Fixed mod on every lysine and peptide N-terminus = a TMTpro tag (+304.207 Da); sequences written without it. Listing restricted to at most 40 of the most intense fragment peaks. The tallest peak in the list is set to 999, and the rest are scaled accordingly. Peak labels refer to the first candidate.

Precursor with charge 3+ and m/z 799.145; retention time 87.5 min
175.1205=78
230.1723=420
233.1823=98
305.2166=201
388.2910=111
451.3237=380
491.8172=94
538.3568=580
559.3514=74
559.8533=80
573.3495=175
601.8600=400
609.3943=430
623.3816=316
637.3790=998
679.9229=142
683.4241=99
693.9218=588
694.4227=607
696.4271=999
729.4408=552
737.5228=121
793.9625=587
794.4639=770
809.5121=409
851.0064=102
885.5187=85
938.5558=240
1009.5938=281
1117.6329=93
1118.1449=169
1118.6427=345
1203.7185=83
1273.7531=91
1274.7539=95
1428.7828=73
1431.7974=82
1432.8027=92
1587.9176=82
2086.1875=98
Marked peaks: 696.4271 y4, 637.3790 b7 2+, 794.4639 b10 2+ iso1, 694.4227 b8 2+ iso1, 693.9218 b8 2+, 793.9625 b10 2+, 538.3568 y2, 729.4408 b9 2+, 609.3943 y3, 809.5121 y5, 601.8600 b6 2+, 451.3237 y1, 1009.5938 y7, 938.5558 y6, 305.2166 cleaved tag, 573.3495 b5 2+, 737.5228 b1, 1274.7539 b7 iso1, 491.8172 b4 2+, 1273.7531 b7
Rank 1: KTGSYGALAEISASK (prob. 99%)
Modifications: only the fixed ones
Calculated mass: 2394.3940 Da
Share of listed intensity explained: 76%
Protein match: Protein phosphatase 1 regulatory subunit 12A (Ppp1r12a, Q9DBR7)
Residues: 442-456
Taxon: Mus musculus
Precursor neutral mass: 2394.413 Da
Residues the ladder does not order: T2-S4

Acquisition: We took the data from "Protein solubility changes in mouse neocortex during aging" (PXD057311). The analysed material came from Mus musculus. Protease: trypsin. Recorded with HCD fragmentation (instrument: Orbitrap Exploris 480).